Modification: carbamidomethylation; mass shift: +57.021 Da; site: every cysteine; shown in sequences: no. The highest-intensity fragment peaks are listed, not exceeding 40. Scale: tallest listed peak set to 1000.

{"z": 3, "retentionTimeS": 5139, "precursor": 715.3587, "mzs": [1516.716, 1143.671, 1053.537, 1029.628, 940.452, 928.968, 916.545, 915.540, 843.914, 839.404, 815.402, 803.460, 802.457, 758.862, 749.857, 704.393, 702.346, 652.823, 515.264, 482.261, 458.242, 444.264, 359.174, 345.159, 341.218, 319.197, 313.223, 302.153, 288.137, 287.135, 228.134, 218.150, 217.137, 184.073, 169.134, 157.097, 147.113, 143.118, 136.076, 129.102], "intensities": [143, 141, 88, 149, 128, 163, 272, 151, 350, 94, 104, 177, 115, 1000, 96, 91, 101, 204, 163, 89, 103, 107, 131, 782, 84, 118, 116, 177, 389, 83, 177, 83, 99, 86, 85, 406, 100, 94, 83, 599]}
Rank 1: [+43.0058]-LMGLGLPDGGHLTHGYYTAK
Confidence in the match: 90%
Other contenders: n/a
Mods: carbamylation on the N-terminus
Formula: C96H146N26O28S
Intensity explained: 77%
Cleavages seen: 15 of 19
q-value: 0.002
Organism: Phaffia rhodozyma
Measured neutral mass: 2143.054 Da
Peak labels:
147.113  y1
218.150  y2
319.197  y3
482.261  y4
702.346  y6
839.404  y7
940.452  y8
1053.537  y9
652.823  y12^2
1516.716  y14
758.862  y14^2
815.402  y15^2
843.914  y16^2
928.968  y18^2
157.097  b1
288.137  b2
345.159  b3
458.242  b4
515.264  b5
749.857  y14-H2O^2
129.102  a1
228.134  internal GLG
302.153  internal MGL
341.218  internal GLGL
359.174  internal MGLG
136.076  imm(Y)

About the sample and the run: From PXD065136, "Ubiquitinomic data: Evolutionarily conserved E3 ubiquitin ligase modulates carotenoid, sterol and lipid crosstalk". The biological source of the sample is Phaffia rhodozyma. Conditions of this sample: strain: CBS 6938; genotype: wild type; material: cells; time: 12 h culture; extract: K-ε-GG ubiquitin remnant peptide enrichment. Proteins were digested with trypsin. The fragmentation method was HCD, and the measurements were made on Q Exactive HF-X.